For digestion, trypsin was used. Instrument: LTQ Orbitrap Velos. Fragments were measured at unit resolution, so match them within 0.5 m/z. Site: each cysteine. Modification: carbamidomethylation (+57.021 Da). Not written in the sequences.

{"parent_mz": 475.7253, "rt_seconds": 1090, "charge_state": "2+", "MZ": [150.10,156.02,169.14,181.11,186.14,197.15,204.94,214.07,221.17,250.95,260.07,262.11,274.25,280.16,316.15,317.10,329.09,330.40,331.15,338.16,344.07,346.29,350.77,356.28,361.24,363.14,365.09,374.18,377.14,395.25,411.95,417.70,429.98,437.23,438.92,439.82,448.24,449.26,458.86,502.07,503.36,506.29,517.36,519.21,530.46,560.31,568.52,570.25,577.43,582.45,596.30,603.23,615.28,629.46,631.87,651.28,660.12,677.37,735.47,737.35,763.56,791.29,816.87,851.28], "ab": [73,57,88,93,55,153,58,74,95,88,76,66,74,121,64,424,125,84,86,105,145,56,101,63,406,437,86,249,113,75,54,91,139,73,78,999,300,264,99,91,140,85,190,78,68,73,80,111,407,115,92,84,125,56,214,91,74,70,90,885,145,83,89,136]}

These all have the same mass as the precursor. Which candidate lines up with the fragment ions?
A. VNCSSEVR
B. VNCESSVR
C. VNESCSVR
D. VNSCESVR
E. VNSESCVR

B = VNCESSVR. Series b and y, matched ions: 7 for A, 10 for B, 7 for C, 6 for D and 7 for E.

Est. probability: 99%
Peak identities:
737.35	y6
577.43	y5
361.24	y3
448.24	y4
374.18	b3
197.15	b2-NH3
851.28	y7
274.25	y2
214.07	b2
560.31	y5-NH3
677.37	b6
356.28	b3-H2O
346.29	a3
186.14	a2